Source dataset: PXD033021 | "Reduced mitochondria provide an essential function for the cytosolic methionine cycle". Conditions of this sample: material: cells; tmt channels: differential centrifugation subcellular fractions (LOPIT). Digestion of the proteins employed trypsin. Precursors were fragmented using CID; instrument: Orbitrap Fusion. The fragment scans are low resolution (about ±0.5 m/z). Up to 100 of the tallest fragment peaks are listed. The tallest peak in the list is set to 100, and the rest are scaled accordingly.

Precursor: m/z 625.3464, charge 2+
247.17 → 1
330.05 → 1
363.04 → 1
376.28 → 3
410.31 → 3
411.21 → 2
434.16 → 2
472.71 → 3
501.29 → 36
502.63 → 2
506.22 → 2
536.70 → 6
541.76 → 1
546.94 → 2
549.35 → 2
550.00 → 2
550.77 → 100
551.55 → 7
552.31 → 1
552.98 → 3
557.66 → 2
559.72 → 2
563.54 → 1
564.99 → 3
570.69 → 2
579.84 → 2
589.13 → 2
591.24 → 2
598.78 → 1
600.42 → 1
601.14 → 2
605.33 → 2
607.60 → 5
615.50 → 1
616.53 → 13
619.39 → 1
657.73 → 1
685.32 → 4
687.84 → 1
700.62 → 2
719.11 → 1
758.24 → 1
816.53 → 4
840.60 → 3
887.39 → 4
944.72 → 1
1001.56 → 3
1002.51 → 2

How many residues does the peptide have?
11 amino acid residues.

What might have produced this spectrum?
(+229.16)-TVAALMAGGVM, probability 99%

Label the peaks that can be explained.
501.29 (b3+), 564.99 (y6+), 616.53 (precursor-H2O++), 685.32 (b5+), 816.53 (b6+), 887.39 (b7+), 1001.56 (b9+), 1002.51 (b9+ 13C)